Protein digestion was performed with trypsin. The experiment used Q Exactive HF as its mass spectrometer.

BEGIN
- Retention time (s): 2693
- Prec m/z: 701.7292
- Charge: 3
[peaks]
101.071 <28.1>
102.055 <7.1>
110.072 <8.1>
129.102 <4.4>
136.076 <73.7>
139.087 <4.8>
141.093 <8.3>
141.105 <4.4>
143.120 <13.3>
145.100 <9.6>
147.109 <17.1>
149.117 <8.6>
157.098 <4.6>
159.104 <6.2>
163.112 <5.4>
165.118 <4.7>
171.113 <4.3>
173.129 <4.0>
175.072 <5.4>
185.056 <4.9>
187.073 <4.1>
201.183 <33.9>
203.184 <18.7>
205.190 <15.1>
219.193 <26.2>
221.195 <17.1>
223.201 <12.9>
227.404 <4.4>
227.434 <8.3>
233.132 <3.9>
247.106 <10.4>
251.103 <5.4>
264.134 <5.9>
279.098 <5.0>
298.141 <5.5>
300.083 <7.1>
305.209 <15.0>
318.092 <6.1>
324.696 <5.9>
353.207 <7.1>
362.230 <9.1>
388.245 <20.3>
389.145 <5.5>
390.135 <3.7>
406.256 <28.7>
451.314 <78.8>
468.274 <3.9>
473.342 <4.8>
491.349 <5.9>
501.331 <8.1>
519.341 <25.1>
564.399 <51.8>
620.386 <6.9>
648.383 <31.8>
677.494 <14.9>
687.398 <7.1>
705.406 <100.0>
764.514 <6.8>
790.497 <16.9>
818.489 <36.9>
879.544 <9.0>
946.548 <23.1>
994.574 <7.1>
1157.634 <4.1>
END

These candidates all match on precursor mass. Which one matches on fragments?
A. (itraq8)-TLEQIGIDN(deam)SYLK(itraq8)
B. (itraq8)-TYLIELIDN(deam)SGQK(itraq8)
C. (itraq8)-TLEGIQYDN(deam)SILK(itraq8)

The peptide is (itraq8)-TLEGIQYDN(deam)SILK(itraq8) (C). Matched b and y fragment ions: 7 for A, 2 for B and 13 for C.

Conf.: confident
Annotated peaks:
101.071  Imm-Q
102.055  Imm-E
136.076  Imm-Y
171.113  GI internal
251.103  YD-CO internal
279.098  YD internal
300.083  DN(deam)S-H2O internal
305.209  tag ion
318.092  DN(deam)S internal
406.256  b1
451.314  y1
491.349  a2
501.331  b2-H2O
519.341  b2
564.399  y2
620.386  a3
648.383  b3
677.494  y3
687.398  b4-H2O
705.406  b4
764.514  y4
790.497  a5
818.489  b5
879.544  y5
946.548  b6
994.574  y6
1157.634  y7